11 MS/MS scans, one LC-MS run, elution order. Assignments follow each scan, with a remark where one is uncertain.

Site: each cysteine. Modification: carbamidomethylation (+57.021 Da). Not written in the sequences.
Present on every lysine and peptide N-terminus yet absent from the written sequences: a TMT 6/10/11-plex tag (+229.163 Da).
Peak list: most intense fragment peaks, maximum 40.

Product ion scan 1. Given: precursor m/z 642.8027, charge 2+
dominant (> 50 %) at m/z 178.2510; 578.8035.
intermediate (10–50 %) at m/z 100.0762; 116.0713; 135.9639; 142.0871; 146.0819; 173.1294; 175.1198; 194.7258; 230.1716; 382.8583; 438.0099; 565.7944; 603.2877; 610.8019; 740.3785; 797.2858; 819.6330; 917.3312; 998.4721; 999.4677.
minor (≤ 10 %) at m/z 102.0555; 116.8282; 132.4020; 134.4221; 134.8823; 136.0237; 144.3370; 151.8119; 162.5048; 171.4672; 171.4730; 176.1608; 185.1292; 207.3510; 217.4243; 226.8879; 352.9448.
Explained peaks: -
Sequence: none found

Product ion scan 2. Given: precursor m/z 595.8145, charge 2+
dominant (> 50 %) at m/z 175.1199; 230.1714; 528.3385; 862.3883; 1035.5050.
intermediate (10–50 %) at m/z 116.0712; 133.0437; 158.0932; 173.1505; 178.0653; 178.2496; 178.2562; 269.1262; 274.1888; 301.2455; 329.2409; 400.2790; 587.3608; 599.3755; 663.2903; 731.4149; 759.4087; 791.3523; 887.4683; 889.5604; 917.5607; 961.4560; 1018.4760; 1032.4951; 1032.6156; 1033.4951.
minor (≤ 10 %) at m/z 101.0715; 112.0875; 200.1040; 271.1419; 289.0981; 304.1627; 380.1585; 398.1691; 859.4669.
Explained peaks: 101.0715 imm(Q); 112.0875 imm(R-NH3); 133.0437 imm(C(cam)); 158.0932 y1-NH3; 175.1199 y1; 200.1040 internal-AQ; 230.1714 tag ion; 271.1419 internal-AQA; 289.0981 internal-CQ; 301.2455 a1; 304.1627 y2; 329.2409 b1; 400.2790 b2; 528.3385 b3; 599.3755 b4; 663.2903 y5; 731.4149 a5; 759.4087 b5; 791.3523 y6; 859.4669 a6; 862.3883 y7; 887.4683 b6
Sequence: VAQACQER
Est. probability: 0.99
Alternative assignments: n/a

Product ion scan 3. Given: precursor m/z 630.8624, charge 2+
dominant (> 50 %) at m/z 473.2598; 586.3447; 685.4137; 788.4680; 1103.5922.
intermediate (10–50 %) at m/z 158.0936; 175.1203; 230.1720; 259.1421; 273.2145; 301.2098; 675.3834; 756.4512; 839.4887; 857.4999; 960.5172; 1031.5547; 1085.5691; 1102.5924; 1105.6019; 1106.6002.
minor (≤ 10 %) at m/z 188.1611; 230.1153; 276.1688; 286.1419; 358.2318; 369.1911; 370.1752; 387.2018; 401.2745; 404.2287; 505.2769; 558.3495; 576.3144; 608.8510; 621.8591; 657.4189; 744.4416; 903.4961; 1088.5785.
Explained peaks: 158.0936 y1-NH3; 175.1203 y1; 230.1153 internal-TQ; 230.1720 tag ion; 259.1421 y2-NH3; 273.2145 a1; 276.1688 y2; 286.1419 internal-GDI; 301.2098 b1; 358.2318 b2; 387.2018 y3-NH3; 404.2287 y3; 473.2598 b3; 505.2769 y4; 558.3495 a4; 576.3144 y5; 586.3447 b4; 621.8591 precursor-H2O++; 657.4189 a5; 675.3834 y6; 685.4137 b5; 756.4512 b6; 788.4680 y7; 839.4887 b7-H2O; 857.4999 b7; 903.4961 y8; 960.5172 y9
Sequence: AGDIVATQTR
Est. probability: 0.99
Alternative assignments: n/a

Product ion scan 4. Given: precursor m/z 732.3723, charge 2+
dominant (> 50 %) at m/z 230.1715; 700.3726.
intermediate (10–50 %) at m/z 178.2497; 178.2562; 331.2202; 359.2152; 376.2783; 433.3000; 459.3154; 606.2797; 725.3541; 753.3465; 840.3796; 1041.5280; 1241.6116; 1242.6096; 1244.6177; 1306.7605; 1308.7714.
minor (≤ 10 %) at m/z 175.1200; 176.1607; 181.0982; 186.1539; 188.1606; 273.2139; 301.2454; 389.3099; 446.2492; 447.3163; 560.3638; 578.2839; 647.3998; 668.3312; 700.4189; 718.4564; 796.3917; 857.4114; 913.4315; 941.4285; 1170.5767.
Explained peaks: 230.1715 tag ion; 331.2202 a1; 359.2152 b1; 376.2783 y1; 446.2492 b2; 459.3154 y2-CH4SO; 560.3638 y3-CH4SO; 578.2839 a3; 606.2797 b3; 647.3998 y4-CH4SO; 700.3726 precursor-CH4SO++; 725.3541 a4; 753.3465 b4; 840.3796 b5; 913.4315 a6; 941.4285 b6; 1041.5280 y7-CH4SO
Sequence: ESCFSTM[Oxidation]K
Est. probability: 0.95
Alternative assignments: n/a

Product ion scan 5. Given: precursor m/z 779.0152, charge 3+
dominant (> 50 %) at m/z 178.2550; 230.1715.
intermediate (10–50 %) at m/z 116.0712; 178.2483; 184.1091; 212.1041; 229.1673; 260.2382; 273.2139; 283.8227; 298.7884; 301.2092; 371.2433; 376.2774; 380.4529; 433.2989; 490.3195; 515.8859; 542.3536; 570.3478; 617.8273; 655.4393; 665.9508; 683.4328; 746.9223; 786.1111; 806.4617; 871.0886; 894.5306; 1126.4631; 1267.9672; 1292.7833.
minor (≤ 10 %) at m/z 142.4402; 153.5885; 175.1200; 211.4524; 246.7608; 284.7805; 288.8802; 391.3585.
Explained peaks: -
Sequence: none found

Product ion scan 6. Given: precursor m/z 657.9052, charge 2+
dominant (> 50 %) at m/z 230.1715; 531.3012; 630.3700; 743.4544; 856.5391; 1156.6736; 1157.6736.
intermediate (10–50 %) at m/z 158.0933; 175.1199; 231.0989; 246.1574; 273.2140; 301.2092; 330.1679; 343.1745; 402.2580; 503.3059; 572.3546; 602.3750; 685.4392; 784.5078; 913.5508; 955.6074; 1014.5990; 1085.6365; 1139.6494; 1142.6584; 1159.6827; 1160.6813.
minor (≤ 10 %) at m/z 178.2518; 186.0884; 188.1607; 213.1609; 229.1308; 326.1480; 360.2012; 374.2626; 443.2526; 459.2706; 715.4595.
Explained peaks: 158.0933 y1-NH3; 175.1199 y1; 186.0884 internal-NA; 213.1609 internal-VI; 229.1308 y2-NH3; 230.1715 tag ion; 231.0989 internal-TE; 246.1574 y2; 273.2140 a1; 301.2092 b1; 330.1679 internal-TEV; 343.1745 y3-NH3; 360.2012 y3; 374.2626 a2; 402.2580 b2; 443.2526 internal-TEVI; 459.2706 y4; 503.3059 a3; 531.3012 b3; 572.3546 y5; 602.3750 a4; 630.3700 b4; 685.4392 y6; 715.4595 a5; 743.4544 b5; 784.5078 y7; 856.5391 b6; 913.5508 y8; 955.6074 b7; 1014.5990 y9
Sequence: ATEVILVNAR
Est. probability: 0.99
Alternative assignments: n/a

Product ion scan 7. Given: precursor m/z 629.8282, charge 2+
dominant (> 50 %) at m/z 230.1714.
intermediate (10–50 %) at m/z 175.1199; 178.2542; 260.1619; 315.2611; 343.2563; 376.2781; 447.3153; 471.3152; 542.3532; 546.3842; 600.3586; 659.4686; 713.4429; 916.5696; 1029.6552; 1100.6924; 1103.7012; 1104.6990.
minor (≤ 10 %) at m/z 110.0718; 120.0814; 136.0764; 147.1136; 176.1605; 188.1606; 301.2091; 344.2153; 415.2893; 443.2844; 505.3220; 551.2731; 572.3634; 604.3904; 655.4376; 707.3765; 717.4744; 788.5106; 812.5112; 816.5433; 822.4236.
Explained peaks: 136.0764 imm(Y); 175.1199 y1; 230.1714 tag ion; 707.3765 b3
Sequence: YWQYVDR
Est. probability: 0.85
Alternative assignments: n/a

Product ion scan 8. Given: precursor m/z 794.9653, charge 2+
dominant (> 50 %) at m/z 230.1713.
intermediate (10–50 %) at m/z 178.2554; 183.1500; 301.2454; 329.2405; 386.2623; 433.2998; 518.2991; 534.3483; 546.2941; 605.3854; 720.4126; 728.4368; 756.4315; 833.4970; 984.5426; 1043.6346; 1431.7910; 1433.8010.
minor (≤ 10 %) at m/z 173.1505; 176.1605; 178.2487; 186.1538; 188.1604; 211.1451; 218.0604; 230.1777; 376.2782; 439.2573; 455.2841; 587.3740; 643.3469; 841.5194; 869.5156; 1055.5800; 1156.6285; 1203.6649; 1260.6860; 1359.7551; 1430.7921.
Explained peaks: 183.1500 internal-PI-CO; 211.1451 internal-PI; 218.0604 internal-GC; 230.1713 tag ion; 301.2454 a1; 329.2405 b1; 376.2782 y1; 386.2623 b2; 433.2998 y2; 439.2573 internal-PIID; 518.2991 a3; 534.3483 y3; 546.2941 b3; 587.3740 y4-H2O; 605.3854 y4; 643.3469 b4; 720.4126 y5; 728.4368 a5; 756.4315 b5; 833.4970 y6; 841.5194 a6; 869.5156 b6; 984.5426 b7; 1043.6346 y8; 1055.5800 b8; 1156.6285 b9; 1203.6649 y9; 1260.6860 y10
Sequence: VGCPIIDATGK
Est. probability: 0.99
Alternative assignments: n/a

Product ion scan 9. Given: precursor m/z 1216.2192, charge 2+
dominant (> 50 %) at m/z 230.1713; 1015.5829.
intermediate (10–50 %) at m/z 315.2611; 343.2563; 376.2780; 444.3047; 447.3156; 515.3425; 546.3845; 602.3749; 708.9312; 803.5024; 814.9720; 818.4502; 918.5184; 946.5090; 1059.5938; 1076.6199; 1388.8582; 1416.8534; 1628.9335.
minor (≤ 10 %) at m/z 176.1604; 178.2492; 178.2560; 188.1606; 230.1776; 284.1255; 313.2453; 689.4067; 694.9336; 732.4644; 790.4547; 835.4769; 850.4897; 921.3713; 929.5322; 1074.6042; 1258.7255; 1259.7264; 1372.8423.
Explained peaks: 230.1713 tag ion; 284.1255 internal-PDA; 315.2611 a1; 343.2563 b1; 376.2780 y1; 444.3047 b2; 447.3156 y2; 515.3425 b3; 546.3845 y3; 602.3749 b4; 689.4067 b5; 708.9312 b9++; 732.4644 y4; 790.4547 a6; 803.5024 y5; 814.9720 b11++; 818.4502 b6; 850.4897 b12++; 918.5184 a7; 946.5090 b7; 1015.5829 y7; 1059.5938 b8; 1372.8423 y8; 1388.8582 a9; 1416.8534 b9; 1628.9335 b11
Sequence: ITASSEQLKPDAWVAK
Est. probability: 0.99
Alternative assignments: n/a

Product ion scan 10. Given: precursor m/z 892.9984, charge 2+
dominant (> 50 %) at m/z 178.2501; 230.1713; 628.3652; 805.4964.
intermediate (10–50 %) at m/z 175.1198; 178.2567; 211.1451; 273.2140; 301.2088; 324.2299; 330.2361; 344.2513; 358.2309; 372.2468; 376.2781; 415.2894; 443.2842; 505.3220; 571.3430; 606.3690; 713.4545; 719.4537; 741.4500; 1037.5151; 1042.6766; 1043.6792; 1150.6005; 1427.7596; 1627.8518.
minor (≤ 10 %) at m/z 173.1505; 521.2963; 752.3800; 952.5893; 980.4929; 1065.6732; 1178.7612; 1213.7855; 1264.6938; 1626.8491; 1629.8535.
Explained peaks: 175.1198 y1; 230.1713 tag ion; 330.2361 a1; 358.2309 b1; 521.2963 b2; 752.3800 b5; 805.4964 y7; 980.4929 b7; 1037.5151 b8; 1150.6005 b9; 1264.6938 y12; 1427.7596 y13
Sequence: QYSGSIDGLIALYR
Est. probability: 0.99
Alternative assignments: n/a

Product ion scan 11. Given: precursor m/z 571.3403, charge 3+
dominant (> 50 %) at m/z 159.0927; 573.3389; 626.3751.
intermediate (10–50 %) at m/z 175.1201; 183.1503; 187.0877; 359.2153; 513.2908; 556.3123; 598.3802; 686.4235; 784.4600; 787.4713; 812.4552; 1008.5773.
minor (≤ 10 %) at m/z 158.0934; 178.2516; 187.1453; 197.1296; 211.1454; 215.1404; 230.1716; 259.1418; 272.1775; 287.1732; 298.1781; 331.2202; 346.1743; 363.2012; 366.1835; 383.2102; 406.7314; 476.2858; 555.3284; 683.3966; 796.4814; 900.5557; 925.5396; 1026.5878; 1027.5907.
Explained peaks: 158.0934 y1-NH3; 159.0927 imm(W); 175.1201 y1; 183.1503 internal-IP-CO; 187.1453 internal-LT-CO; 197.1296 internal-LT-H2O; 211.1454 internal-IP; 215.1404 internal-LT; 230.1716 tag ion; 259.1418 y2-NH3; 287.1732 y5++; 298.1781 internal-PLS; 331.2202 a1; 346.1743 y3-NH3; 359.2153 b1; 363.2012 y3; 476.2858 y4; 513.2908 b3; 555.3284 y5-H2O; 556.3123 y5-NH3; 573.3389 y5; 598.3802 a4; 626.3751 b4; 686.4235 y6; 784.4600 a5; 787.4713 y7; 812.4552 b5; 900.5557 y8; 925.5396 b6; 1008.5773 b7-H2O; 1026.5878 b7; 1027.5907 b7 isotope
Sequence: EPGLWLTIPLSTR
Est. probability: 0.99
Alternative assignments: n/a

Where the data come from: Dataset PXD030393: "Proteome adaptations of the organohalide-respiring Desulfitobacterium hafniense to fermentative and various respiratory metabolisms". organism=Desulfitobacterium hafniense DCB-2. The peptides come from proteins digested with trypsin. Spectra from Orbitrap Fusion Lumos, fragmentation method HCD.